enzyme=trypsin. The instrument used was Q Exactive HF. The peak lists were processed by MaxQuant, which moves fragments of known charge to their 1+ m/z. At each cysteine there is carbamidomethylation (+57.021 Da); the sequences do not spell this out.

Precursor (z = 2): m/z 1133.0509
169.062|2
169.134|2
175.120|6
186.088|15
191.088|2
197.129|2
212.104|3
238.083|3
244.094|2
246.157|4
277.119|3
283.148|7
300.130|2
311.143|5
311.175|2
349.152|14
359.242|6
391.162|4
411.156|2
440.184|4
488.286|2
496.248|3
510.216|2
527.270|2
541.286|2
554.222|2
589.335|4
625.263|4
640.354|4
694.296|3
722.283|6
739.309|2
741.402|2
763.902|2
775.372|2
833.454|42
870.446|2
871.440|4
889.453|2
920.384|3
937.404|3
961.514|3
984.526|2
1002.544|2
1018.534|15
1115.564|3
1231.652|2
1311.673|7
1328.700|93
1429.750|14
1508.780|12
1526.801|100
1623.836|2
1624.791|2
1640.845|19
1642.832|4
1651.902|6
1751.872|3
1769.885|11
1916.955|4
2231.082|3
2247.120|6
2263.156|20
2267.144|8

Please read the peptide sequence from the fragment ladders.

The precursor is at m/z 1133.0509, its charge is 2+, and its neutral mass is 2264.087 Da.

We read the y series from the C-terminus, starting from water plus a proton (19.018):
y1 175.120: +156.102 = R
y2 246.157: +71.037 = A
y3 359.242: +113.085 = L/I
y4 488.286: +129.044 = E
y5 589.335: +101.049 = T
y7 833.454: +244.119 = a gap consistent with F + P, or L/I + M
y8 961.514: +128.060 = Q
y9 1018.534: +57.020 = G
y11 1231.652: +213.118 = a gap consistent with G + R, or N + V
y12 1328.700: +97.048 = P
y13 1429.750: +101.050 = T
y14 1526.801: +97.051 = P
y15 1640.845: +114.044 = N
y16 1769.885: +129.040 = E
y17 1916.955: +147.070 = F
Beyond the last y ion, up to the whole peptide (MH+): 348.14 = unidentified residues

b ladder (N-terminus first), start = proton (1.007):
b2 186.088: +185.081 = a gap consistent with A + N, or G + Q
b3 349.152: +163.064 = Y
b5 625.263: +276.111 = a gap consistent with E + F
b6 739.309: +114.046 = N
b8 937.404: +198.095 = a gap consistent with P + T

What the steps support is [gap 185.081]YFENPTP[gap 213.118]GQ[gap 244.119]TELAR; they leave the rest open. Each L may be isoleucine.

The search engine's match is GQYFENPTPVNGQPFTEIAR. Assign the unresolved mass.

185.081 = GQ (calculated 185.080)
213.118 = VN (calculated 213.111)
244.119 = PF (calculated 244.121)
Whole peptide: calculated 2264.086 Da, measured 2264.087.

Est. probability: 99%
Identified fragments: 175.120 y1, 246.157 y2, 359.242 y3, 488.286 y4, 589.335 y5, 833.454 y7, 961.514 y8, 1018.534 y9, 1231.652 y11, 1328.700 y12, 1429.750 y13, 1526.801 y14, 763.902 y14²⁺, 1640.845 y15, 1769.885 y16, 1916.955 y17, 186.088 b2, 349.152 b3, 625.263 b5, 739.309 b6, 937.404 b8, 1311.673 y12-NH3, 1508.780 y14-H2O, 1751.872 y16-H2O, 169.062 b2-NH3, 722.283 b6-NH3, 920.384 b8-NH3, 169.134 int PV-CO, 197.129 int PV, 212.104 int NP, 244.094 int EN, 277.119 int FE, 300.130 int NGQ, 311.175 int PVN, 391.162 int FEN, 440.184 int YFE